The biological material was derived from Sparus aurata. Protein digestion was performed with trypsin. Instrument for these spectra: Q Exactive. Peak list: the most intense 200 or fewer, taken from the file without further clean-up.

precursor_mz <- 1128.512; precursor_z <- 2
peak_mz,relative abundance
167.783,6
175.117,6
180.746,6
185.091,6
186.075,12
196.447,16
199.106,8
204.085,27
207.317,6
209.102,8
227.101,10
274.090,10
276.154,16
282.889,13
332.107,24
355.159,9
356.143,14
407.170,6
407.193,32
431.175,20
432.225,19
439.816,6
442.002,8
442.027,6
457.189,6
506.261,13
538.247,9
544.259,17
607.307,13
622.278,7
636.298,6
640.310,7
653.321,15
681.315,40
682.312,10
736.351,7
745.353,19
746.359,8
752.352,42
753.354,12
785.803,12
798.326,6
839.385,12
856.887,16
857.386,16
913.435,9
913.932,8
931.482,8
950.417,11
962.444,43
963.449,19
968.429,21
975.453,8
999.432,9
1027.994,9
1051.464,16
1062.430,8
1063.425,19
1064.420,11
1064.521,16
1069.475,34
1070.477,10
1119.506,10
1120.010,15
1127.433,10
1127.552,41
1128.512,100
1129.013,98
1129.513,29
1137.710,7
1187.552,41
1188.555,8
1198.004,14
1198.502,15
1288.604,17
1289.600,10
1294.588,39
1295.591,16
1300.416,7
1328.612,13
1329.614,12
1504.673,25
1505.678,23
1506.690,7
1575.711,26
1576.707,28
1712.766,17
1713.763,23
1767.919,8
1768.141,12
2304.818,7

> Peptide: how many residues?
It contains 20 residues.

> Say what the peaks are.
276.154 is y2 | 407.193 is y3 | 506.261 is y4 | 607.307 is y5 | 736.351 is y6 | 962.444 is y8 | 1187.552 is y10 | 1288.604 is y11 | 1504.673 is y13 | 1575.711 is y14 | 1712.766 is y15 | 856.887 is y15 2+ | 913.435 is y16 2+ | 332.107 is b3 | 431.175 is b4 | 544.259 is b5 | 681.315 is b6 | 752.352 is b7 | 839.385 is b8 | 968.429 is b9 | 1069.475 is b10 | 1294.588 is b12 | 636.298 is y11-NH3 2+ | 950.417 is b9-H2O | 1051.464 is b10-H2O | 653.321 is a6 | 1119.506 is prec-H2O 2+ | 1128.512 is prec 2+ | 199.106 is internal TP | 209.102 is internal HA | 227.101 is internal PE | 355.159 is internal QPE | 356.143 is internal PEE | 457.189 is internal PEET | 682.312 is b6 isotope | 753.354 is b7 isotope | 857.386 is y15 2+ isotope | 913.932 is y16 2+ isotope | 963.449 is y8 isotope | 1070.477 is b10 isotope | 1120.010 is prec-H2O 2+ isotope | 1129.013 is prec 2+ isotope | 1129.513 is prec 2+ 2nd isotope | 1188.555 is y10 isotope | 1289.600 is y11 isotope | 1295.591 is b12 isotope | 1505.678 is y13 isotope | 1506.690 is y13 2nd isotope | 1576.707 is y14 isotope | 1713.763 is y15 isotope

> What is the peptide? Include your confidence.
SDEVLHASETPQPEETVMEK (confidence 90%)

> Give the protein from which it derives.
2',3'-cyclic-nucleotide 3'-phosphodiesterase (cnp, A0A671XM69), residues 6 to 25.